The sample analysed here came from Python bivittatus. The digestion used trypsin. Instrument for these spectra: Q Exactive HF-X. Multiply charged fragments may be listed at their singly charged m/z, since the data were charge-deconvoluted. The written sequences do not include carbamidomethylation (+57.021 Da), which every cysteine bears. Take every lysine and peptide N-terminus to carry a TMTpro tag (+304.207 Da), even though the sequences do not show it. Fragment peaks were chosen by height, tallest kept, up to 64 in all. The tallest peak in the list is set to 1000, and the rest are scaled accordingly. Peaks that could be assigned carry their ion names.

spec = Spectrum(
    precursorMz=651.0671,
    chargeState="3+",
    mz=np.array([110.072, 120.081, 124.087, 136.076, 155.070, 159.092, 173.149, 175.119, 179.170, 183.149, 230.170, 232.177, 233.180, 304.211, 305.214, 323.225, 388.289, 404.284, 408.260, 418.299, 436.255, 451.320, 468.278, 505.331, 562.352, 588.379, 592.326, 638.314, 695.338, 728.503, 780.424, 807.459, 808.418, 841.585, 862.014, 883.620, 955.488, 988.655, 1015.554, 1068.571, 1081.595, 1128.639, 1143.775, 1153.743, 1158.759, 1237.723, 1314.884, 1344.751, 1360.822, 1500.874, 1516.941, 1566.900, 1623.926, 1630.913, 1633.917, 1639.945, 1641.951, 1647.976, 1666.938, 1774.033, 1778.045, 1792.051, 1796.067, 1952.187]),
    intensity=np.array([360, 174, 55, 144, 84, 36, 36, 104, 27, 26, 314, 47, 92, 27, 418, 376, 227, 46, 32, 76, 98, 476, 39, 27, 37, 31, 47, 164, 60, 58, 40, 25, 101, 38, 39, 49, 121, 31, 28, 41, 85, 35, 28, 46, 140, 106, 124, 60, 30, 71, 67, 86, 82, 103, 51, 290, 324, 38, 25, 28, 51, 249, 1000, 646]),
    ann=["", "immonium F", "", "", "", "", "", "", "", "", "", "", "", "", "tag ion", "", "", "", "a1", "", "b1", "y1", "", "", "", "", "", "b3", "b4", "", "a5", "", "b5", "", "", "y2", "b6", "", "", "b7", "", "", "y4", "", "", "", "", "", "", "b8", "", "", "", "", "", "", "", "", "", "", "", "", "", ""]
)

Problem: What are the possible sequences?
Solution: MSDGLFLKK
Confidence: 99%

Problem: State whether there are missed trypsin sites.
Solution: Number missed: 1, directly after K8.